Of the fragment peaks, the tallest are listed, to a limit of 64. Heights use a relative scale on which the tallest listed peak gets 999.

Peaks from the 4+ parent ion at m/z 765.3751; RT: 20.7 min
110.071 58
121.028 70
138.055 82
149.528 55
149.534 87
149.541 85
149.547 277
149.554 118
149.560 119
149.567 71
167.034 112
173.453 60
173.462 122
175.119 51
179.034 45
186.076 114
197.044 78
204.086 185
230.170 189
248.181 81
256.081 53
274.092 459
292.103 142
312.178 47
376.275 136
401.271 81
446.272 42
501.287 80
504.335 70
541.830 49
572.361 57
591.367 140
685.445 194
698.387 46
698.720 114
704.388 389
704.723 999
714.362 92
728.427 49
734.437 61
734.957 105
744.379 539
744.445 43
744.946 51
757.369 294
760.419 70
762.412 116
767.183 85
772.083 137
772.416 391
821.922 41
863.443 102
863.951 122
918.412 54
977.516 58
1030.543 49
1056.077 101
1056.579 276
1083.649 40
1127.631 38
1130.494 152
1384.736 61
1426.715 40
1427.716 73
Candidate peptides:
- [TMT6plex]-QITIPSQEQEHSQK[TMT6plex] + O-linked sugar of composition HexNAc1Hex1NeuAc2 (+947.323 Da) (site open)	0.90
Peak labels: 110.07 (imm. H), 138.06 (oxonium HexNAc fragment), 186.08 (oxonium HexNAc-H2O), 204.09 (oxonium HexNAc), 230.17 (tag ion), 274.09 (oxonium NeuAc-H2O), 292.10 (oxonium NeuAc), 376.28 (y1+), 504.34 (y2+), 572.36 (b3+), 591.37 (y3+), 685.45 (b4+), 704.39 (Y0+++), 728.43 (y4+), 772.08 (Y1+++), 1056.08 (Y0++), 1426.72 (y10+)

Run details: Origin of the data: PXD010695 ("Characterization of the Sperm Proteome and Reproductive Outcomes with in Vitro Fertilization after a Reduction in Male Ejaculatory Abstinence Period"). The analysed material came from Homo sapiens. The sample: material: sperm from semen; clinical group: normal. Proteins were proteolysed with trypsin. Which instrument and fragmentation? Orbitrap Fusion and HCD.